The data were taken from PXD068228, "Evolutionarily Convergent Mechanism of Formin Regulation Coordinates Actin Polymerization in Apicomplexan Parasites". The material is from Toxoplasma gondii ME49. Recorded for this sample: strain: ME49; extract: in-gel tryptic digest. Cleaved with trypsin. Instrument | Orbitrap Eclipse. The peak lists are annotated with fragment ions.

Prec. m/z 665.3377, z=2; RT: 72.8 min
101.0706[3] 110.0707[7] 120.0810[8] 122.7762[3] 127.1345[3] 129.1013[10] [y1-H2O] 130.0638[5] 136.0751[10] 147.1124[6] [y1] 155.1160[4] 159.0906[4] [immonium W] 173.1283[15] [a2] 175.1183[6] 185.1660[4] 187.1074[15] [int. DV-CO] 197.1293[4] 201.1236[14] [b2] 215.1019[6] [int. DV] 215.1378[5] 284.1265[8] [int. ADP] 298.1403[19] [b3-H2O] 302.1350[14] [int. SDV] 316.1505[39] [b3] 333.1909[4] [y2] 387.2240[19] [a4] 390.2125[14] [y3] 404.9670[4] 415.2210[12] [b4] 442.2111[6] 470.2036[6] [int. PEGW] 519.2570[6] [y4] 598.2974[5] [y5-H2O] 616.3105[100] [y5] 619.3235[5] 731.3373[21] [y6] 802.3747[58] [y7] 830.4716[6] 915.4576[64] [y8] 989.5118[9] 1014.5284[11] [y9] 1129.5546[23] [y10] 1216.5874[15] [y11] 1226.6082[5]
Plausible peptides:
1) LSDVLADPEGWK, very strong, 99%
Chemical formula: C60H92N14O20
Theoretical neutral mass: 1328.6612 Da
Intensity explained: 84%
Cleavages seen: 11 of 11
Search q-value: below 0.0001
Protein match: Uncharacterized protein (TGME49_275650, S8GTL7)
Protein's organism: Toxoplasma gondii
Order not shown by the fragments: none